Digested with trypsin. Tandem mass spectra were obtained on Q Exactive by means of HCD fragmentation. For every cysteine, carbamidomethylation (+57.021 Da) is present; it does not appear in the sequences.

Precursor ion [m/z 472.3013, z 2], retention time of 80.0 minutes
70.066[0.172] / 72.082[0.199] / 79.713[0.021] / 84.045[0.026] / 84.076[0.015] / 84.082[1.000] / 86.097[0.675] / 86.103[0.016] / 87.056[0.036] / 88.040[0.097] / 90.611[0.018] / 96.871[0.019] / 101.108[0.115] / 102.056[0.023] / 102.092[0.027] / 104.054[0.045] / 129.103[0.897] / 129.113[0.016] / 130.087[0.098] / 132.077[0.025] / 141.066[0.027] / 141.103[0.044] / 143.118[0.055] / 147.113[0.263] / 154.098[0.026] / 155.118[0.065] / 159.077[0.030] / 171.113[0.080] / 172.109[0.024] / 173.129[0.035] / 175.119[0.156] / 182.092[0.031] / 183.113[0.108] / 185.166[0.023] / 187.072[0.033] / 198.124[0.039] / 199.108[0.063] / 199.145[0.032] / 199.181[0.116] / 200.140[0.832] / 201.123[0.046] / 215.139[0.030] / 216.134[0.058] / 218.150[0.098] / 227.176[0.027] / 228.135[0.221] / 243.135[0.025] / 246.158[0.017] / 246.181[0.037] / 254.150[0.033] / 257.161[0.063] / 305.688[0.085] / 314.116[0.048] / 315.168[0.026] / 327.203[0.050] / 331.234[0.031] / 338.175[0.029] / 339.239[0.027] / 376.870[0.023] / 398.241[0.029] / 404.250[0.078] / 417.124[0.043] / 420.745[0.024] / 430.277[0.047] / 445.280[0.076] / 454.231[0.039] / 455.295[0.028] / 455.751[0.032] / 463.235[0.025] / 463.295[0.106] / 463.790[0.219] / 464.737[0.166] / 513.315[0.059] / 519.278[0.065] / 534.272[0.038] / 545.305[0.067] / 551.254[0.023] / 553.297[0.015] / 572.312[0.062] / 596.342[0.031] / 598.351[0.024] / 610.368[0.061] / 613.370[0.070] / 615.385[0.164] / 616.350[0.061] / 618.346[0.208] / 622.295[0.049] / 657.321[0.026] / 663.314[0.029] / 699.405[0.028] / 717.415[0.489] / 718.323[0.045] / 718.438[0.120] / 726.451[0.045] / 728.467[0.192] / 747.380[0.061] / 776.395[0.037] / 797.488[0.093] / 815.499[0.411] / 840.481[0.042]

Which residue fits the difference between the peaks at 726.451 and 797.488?
The gap is 71.037, which matches alanine (A), residue mass 71.037.

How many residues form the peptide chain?
Number of residues: 9.

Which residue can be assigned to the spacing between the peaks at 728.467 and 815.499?
With a residue mass of 87.032, serine (S) matches the gap of 87.032.

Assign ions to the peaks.
* 147.11 = y1 +K
* 218.15 = y2 +A
* 331.23 = y3 +L
* 445.28 = y4 +N
* 615.39 = y6 +GI
* 728.47 = y7 +L
* 815.50 = y8 +S
* 216.13 = b2 +KS
* 613.37 = b6
* 726.45 = b7 +L
* 797.49 = b8 +A
* 129.10 = y1-H2O
* 130.09 = y1-NH3
* 200.14 = y2-H2O
* 201.12 = y2-NH3
* 598.35 = y6-NH3
* 198.12 = b2-H2O
* 199.11 = b2-NH3
* 596.34 = b6-NH3
* 101.11 = a1
* 463.30 = precursor-H2O++
* 463.79 = precursor-NH3++
* 398.24 = LGIN internal
* 84.08 = Imm-K-NH3
* 86.10 = Imm-L/I
* 87.06 = Imm-N

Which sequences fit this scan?
KSLGINLAK
Chance of being right: 99%

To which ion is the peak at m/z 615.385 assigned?
The ion observed at m/z 615.385 is y6. It represents the last 6 residues (GINLAK), charge 1+.

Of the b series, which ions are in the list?
b2, b6, b7 and b8.

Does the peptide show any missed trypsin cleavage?
Yes, 1: after K1.